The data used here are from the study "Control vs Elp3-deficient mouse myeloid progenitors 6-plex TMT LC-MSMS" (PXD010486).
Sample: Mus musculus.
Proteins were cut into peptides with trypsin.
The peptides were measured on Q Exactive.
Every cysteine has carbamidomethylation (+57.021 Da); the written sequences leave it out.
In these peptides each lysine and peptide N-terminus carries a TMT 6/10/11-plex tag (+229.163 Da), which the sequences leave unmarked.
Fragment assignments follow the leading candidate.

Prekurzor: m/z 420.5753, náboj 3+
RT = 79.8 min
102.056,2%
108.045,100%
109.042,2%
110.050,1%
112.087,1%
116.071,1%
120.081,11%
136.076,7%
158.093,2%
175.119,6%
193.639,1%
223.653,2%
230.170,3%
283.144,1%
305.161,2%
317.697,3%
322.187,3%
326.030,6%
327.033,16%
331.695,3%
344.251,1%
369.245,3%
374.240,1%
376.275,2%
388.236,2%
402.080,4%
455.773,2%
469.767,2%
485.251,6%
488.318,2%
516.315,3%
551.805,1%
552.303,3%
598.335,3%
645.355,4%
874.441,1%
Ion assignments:
  102.06 immonium E
  112.09 immonium R-NH3
  120.08 immonium F
  136.08 immonium Y
  158.09 y1-NH3
  175.12 y1
  193.64 b1^2
  230.17 cleaved tag
  305.16 y2-NH3
  322.19 y2
  331.70 b3^2
  388.24 b4^2
  469.77 b5^2
  485.25 y3
  516.32 b2-NH3
  598.34 y4
  645.36 b3-NH3
  874.44 y6
Rank 1: RFELYFR, 99%
Modifications: only the fixed ones
Elemental formula: C58[13C]4H91N14[15N]O13
Explained intensity: 29%
Bond coverage: 5 of 6
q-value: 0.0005
Protein match: DNA replication licensing factor MCM7 (Mcm7, Q61881)
Position in protein: 133-139
Species: Mus musculus
Residues whose order the peaks leave open: F2-E3